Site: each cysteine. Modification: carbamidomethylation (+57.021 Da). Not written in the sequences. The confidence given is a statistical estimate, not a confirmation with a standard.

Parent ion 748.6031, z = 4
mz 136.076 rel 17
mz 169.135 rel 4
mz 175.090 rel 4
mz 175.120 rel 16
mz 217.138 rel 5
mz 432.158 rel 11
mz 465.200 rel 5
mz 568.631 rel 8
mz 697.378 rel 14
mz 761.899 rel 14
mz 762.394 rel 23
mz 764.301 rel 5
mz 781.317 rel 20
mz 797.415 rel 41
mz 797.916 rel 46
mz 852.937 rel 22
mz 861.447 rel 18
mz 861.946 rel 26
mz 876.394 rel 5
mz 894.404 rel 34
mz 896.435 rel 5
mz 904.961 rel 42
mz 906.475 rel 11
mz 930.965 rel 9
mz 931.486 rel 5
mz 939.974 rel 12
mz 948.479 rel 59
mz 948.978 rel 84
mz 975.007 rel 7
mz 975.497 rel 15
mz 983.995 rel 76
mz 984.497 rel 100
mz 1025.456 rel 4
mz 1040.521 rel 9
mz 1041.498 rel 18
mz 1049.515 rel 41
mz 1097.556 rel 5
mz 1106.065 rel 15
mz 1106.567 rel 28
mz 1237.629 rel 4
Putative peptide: MGQDSYVLMASSQAEMEEWVKFLRR, 90%
Modified residues: none
Formula: C130H203N35O40S3
Calculated mass: 2990.4089 Da
Mass error: -8.5 ppm
Explained intensity: 92%
Bonds covered: 11 of 24
Protein's organism: Homo sapiens
Measured neutral mass: 2990.383 Da
Residues whose order the peaks leave open: M1-D4, S5-V7, M16-R24
Peak labels: 136.076 Y immonium, 175.120 y1, 432.158 b4, 465.200 int(DSYV), 697.378 y10++, 761.899 y11++, 762.394 y11++ iso1, 764.301 b7-NH3, 781.317 b7, 797.415 y12++, 797.916 y12++ iso1, 852.937 y13-NH3++, 861.447 y13++, 861.946 y13++ iso1, 876.394 b8-H2O, 894.404 b8, 896.435 y14-NH3++, 904.961 y14++, 939.974 y15-NH3++, 948.479 y15++, 948.978 y15++ iso1, 975.007 y16-H2O++, 975.497 y16-NH3++, 983.995 y16++, 984.497 y16++ iso1, 1025.456 b9, 1040.521 y17-H2O++, 1049.515 y17++, 1097.556 y18-NH3++, 1106.065 y18++, 1106.567 y18++ iso1

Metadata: The origin of the sample is Homo sapiens. Protease for the digest: trypsin. Peptide fragmentation: HCD.